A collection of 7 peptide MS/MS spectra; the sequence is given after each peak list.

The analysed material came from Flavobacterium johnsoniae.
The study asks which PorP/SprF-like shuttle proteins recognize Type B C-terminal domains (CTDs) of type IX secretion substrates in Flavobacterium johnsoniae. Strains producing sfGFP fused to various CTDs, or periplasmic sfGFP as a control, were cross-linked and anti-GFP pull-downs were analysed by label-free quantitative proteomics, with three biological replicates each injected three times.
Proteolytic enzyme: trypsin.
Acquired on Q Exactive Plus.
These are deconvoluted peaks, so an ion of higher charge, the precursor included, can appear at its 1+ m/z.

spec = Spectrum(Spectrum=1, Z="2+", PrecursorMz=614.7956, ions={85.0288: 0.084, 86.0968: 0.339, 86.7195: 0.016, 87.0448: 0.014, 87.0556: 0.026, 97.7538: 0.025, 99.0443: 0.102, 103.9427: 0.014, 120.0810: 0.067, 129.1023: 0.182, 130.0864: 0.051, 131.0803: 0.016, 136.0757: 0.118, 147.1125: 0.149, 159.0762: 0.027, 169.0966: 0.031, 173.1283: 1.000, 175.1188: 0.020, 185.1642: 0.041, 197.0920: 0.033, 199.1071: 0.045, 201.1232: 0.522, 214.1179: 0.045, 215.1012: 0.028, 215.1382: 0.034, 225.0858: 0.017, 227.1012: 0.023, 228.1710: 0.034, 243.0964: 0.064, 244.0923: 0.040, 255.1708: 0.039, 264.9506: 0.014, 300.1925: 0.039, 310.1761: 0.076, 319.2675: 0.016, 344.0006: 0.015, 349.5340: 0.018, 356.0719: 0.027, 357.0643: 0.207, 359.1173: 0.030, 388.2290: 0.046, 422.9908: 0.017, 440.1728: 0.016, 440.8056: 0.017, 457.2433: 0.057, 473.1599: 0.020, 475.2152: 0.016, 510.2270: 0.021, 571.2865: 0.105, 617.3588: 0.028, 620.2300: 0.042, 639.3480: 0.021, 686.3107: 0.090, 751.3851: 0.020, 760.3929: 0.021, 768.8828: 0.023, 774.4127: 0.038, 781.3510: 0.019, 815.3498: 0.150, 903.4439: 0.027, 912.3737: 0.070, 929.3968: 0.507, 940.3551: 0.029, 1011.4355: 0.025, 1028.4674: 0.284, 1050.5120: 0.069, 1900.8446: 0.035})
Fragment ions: 86.10 -> imm. L/I | 87.06 -> imm. N | 120.08 -> imm. F | 129.10 -> y1-H2O | 130.09 -> y1-NH3 | 136.08 -> imm. Y | 147.11 -> y1 | 173.13 -> a2 | 201.12 -> b2 | 214.12 -> int. VN | 244.09 -> int. NE | 300.19 -> b3 | 310.18 -> y2 | 359.12 -> int. NED | 457.24 -> y3 | 473.16 -> int. NEDN | 571.29 -> y4 | 686.31 -> y5 | 815.35 -> y6 | 912.37 -> y7-NH3 | 929.40 -> y7 | 1011.44 -> y8-NH3 | 1028.47 -> y8
Peptide: SLVNEDNFYK
Reliability: 99%
Monoisotopic mass: 1227.5772 Da | Residues whose order the peaks leave open: S1-L2

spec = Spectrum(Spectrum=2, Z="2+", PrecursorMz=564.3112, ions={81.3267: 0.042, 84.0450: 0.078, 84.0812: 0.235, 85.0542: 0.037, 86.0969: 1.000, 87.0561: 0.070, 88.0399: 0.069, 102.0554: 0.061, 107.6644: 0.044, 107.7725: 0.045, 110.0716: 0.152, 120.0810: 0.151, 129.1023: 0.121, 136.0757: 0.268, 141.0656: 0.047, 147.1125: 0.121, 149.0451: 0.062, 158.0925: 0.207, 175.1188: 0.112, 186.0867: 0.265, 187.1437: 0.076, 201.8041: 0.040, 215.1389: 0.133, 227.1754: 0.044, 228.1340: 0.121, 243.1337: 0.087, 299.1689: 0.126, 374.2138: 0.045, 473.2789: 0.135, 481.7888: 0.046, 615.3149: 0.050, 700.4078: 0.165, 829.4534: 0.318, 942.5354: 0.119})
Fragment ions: 84.05 -> imm. E-H2O | 86.10 -> imm. L/I | 87.06 -> a1 | 102.06 -> imm. E | 158.09 -> a2 | 175.12 -> y1 | 186.09 -> b2 | 215.14 -> int. IE-CO | 228.13 -> int. NI | 243.13 -> int. IE | 299.17 -> b3 | 374.21 -> y3 | 473.28 -> y4 | 700.41 -> y6 | 829.45 -> y7 | 942.54 -> y8
Peptide: NAIENIVQAR
Reliability: 99%
Monoisotopic mass: 1126.6095 Da | Protein: RND efflux system, outer membrane lipoprotein, NodT family (Fjoh_4130, A5FCD2) | Location: 80-89 | Species: Flavobacterium johnsoniae | Residues whose order the peaks leave open: N1-A2, N5-I6, Q8-A9

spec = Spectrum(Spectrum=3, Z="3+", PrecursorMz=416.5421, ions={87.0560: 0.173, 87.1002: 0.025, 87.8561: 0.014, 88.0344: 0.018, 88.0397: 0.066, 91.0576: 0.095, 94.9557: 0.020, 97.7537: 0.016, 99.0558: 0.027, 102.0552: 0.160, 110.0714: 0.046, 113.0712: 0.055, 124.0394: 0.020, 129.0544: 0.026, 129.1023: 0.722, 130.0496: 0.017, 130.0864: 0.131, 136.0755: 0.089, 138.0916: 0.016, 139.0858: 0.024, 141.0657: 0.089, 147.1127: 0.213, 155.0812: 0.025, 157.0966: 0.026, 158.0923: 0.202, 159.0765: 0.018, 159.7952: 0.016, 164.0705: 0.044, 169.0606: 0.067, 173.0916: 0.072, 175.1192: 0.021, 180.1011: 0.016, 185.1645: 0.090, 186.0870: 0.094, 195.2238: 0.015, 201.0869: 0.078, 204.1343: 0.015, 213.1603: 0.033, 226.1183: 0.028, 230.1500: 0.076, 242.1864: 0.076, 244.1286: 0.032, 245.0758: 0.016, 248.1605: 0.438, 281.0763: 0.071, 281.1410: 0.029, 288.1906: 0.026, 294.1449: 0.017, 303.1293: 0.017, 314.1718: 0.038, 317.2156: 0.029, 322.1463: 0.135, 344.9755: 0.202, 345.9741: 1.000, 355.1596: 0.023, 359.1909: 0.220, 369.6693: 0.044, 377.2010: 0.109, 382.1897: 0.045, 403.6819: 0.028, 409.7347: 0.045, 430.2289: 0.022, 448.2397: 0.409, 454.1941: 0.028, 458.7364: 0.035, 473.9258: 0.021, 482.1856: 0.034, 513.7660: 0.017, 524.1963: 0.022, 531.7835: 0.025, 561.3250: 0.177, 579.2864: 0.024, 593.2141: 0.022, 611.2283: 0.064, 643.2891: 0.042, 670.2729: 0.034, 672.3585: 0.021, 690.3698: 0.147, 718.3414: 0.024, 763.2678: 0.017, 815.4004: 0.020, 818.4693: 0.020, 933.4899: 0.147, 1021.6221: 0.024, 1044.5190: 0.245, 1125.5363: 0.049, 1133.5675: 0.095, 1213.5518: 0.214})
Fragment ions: 87.06 -> a1 | 88.04 -> imm. D | 102.06 -> imm. E | 129.10 -> y1-H2O | 130.09 -> y1-NH3 | 147.11 -> y1 | 158.09 -> a2 | 169.06 -> b2-NH3 | 173.09 -> int. AE-CO | 180.10 -> y3-H2O^2+ | 186.09 -> b2 | 201.09 -> int. AE | 230.15 -> y2-H2O | 244.13 -> int. DK | 245.08 -> int. ED | 248.16 -> y2 | 314.17 -> int. ELA | 359.19 -> y3-H2O | 377.20 -> y3 | 409.73 -> y7^2+ | 430.23 -> y4-H2O | 448.24 -> y4 | 458.74 -> y8-NH3^2+ | 561.33 -> y5 | 670.27 -> b6-NH3 | 672.36 -> y6-H2O | 690.37 -> y6 | 818.47 -> y7 | 933.49 -> y8 | 1044.52 -> y9-H2O | 1133.57 -> y10
Peptide: NAEDKELAETK
Reliability: 99%
Monoisotopic mass: 1246.6041 Da | Protein: Calcineurin-like phosphoesterase (SAMN05444388_102505, A0A1M5JGP1) | Location: 109-119 | Species: Flavobacterium johnsoniae | Residues whose order the peaks leave open: none

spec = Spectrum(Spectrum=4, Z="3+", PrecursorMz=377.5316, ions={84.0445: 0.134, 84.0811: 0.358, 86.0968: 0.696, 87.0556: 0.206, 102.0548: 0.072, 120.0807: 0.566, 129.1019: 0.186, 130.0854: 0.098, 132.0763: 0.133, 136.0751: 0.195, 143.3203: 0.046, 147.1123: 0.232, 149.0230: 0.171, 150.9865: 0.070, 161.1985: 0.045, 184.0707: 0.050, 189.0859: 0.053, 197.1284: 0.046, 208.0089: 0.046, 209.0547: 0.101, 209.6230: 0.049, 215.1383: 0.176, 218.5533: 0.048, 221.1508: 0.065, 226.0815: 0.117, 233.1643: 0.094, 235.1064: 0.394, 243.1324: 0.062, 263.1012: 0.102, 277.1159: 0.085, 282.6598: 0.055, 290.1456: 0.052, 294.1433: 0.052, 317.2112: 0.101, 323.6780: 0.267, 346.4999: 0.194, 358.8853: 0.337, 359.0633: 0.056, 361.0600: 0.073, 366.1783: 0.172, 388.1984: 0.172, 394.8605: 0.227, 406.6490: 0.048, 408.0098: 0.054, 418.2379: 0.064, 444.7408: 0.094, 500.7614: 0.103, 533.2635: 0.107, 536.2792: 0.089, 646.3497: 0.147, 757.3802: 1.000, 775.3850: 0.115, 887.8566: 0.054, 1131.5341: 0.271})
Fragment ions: 84.04 -> imm. E-H2O | 84.08 -> imm. K-NH3 | 86.10 -> imm. L/I | 87.06 -> a1 | 102.05 -> imm. E | 129.10 -> y1-H2O | 130.09 -> y1-NH3 | 147.11 -> y1 | 209.62 -> y3^2+ | 226.08 -> b2-NH3 | 323.68 -> y5^2+ | 388.20 -> y6^2+ | 418.24 -> y3 | 444.74 -> y7^2+ | 533.26 -> y4 | 646.35 -> y5 | 757.38 -> y6-H2O | 775.39 -> y6
Peptide: NQLELDRDK
Reliability: 99%
Monoisotopic mass: 1129.5728 Da | Residues whose order the peaks leave open: N1-Q2, R7-D8

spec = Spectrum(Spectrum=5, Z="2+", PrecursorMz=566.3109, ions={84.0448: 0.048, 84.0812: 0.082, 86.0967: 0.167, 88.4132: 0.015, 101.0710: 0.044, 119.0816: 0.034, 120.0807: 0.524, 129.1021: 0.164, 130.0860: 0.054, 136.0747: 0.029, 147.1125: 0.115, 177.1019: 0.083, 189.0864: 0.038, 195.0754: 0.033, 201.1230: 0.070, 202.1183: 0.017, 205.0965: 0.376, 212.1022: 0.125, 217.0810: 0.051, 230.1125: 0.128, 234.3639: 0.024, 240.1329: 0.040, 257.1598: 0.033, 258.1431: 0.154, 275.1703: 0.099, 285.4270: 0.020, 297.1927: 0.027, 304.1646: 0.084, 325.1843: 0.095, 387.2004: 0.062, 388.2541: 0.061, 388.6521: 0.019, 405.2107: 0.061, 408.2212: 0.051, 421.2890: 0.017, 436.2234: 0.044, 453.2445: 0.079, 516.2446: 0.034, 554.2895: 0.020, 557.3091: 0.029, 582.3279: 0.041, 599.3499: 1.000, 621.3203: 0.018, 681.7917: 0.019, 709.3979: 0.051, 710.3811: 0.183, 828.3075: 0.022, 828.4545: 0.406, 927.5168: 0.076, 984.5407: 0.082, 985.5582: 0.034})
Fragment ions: 84.04 -> imm. Q-NH3 | 84.08 -> imm. K-NH3 | 86.10 -> imm. L/I | 101.07 -> imm. Q | 120.08 -> imm. F | 129.10 -> y1-H2O | 130.09 -> y1-NH3 | 147.11 -> y1 | 177.10 -> a2 | 201.12 -> int. VT | 202.12 -> int. TQ-CO | 205.10 -> b2 | 212.10 -> int. PN | 230.11 -> int. TQ | 257.16 -> y2-H2O | 258.14 -> y2-NH3 | 275.17 -> y2 | 304.16 -> b3 | 325.18 -> int. PNI | 387.20 -> b4-H2O | 388.25 -> y3 | 405.21 -> b4 | 453.24 -> int. QPNI | 516.24 -> b5-NH3 | 557.31 -> prec-H2O^2+ | 582.33 -> y5-NH3 | 599.35 -> y5 | 710.38 -> y6-NH3 | 828.45 -> y7 | 927.52 -> y8 | 984.54 -> y9
Peptide: FGVTQPNIQK
Reliability: 99%
Monoisotopic mass: 1130.6084 Da | Residues whose order the peaks leave open: P6-N7

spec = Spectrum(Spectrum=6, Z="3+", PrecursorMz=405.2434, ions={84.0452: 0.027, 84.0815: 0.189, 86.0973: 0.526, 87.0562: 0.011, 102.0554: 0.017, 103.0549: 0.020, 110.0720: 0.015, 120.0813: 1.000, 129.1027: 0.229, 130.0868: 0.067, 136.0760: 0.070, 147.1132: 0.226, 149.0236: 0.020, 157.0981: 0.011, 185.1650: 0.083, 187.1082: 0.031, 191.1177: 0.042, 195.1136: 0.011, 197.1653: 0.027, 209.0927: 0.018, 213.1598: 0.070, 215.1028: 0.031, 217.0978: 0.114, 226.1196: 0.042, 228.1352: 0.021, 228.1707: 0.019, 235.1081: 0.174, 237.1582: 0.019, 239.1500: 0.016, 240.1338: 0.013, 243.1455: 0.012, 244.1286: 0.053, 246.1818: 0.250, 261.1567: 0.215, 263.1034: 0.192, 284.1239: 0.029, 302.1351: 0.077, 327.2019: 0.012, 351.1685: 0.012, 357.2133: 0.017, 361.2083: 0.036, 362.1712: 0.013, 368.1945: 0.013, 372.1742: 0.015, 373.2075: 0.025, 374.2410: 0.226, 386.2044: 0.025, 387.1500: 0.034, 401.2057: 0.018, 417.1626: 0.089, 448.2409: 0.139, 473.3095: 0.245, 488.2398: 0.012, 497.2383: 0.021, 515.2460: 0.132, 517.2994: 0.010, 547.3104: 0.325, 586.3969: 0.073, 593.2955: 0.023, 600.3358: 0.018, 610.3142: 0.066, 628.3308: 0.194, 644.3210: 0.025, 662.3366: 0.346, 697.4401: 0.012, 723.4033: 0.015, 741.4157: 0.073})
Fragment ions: 84.05 -> imm. E-H2O | 84.08 -> imm. K-NH3 | 86.10 -> imm. L/I | 87.06 -> imm. N | 102.06 -> imm. E | 129.10 -> y1-H2O | 130.09 -> y1-NH3 | 147.11 -> y1 | 237.16 -> y4^2+ | 239.15 -> b2-H2O | 240.13 -> b2-NH3 | 243.15 -> y2-H2O | 244.13 -> y2-NH3 | 261.16 -> y2 | 327.20 -> int. VLN | 357.21 -> y3-NH3 | 368.19 -> b3-H2O | 374.24 -> y3 | 386.20 -> b3 | 387.15 -> int. QEE | 473.31 -> y4 | 497.24 -> b4-H2O | 515.25 -> b4 | 586.40 -> y5 | 600.34 -> a5 | 628.33 -> b5 | 723.40 -> b6-H2O | 741.42 -> b6
Peptide: KQEELLVLNK
Reliability: 99%
Monoisotopic mass: 1212.7078 Da | Protein: Outer membrane protein TolC (SAMN05444388_101684, A0A1M5H402) | Location: 263-272 | Species: Flavobacterium johnsoniae | Residues whose order the peaks leave open: K1-E3

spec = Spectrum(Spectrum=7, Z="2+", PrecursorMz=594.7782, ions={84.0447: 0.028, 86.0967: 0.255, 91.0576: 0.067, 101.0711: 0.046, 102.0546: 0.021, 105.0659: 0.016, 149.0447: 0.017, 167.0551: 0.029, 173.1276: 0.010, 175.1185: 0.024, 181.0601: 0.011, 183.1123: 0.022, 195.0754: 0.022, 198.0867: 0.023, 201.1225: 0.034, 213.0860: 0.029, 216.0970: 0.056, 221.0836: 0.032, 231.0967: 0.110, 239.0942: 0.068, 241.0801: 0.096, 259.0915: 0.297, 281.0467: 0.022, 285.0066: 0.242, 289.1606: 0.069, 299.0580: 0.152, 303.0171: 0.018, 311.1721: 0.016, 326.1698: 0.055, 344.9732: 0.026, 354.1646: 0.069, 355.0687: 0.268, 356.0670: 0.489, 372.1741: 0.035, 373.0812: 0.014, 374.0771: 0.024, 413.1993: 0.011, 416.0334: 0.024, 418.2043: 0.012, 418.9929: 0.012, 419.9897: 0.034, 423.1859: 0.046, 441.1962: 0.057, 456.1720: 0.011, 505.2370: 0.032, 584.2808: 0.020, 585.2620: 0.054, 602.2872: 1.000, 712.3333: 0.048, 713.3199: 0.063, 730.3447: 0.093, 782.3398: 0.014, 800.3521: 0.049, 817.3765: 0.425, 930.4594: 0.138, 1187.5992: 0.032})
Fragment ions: 84.04 -> imm. E-H2O | 86.10 -> imm. L/I | 101.07 -> imm. Q | 102.05 -> a1 | 173.13 -> int. IS-CO | 175.12 -> y1 | 183.11 -> int. IS-H2O | 198.09 -> int. SQ-H2O | 201.12 -> int. IS | 216.10 -> int. SQ | 231.10 -> a2 | 241.08 -> b2-H2O | 259.09 -> b2 | 289.16 -> y2 | 354.16 -> b3-H2O | 372.17 -> b3 | 418.20 -> y3 | 441.20 -> b4-H2O | 505.24 -> y4 | 584.28 -> y5-H2O | 585.26 -> y5-NH3 | 602.29 -> y5 | 712.33 -> y6-H2O | 713.32 -> y6-NH3 | 730.34 -> y6 | 800.35 -> y7-NH3 | 817.38 -> y7 | 930.46 -> y8
Peptide: EEISQPSENR
Reliability: 99%
Monoisotopic mass: 1187.5418 Da | Protein: DUF4292 domain-containing protein (SAMN05444388_101880, A0A1M5HJ96) | Location: 187-196 | Species: Flavobacterium johnsoniae | Residues whose order the peaks leave open: none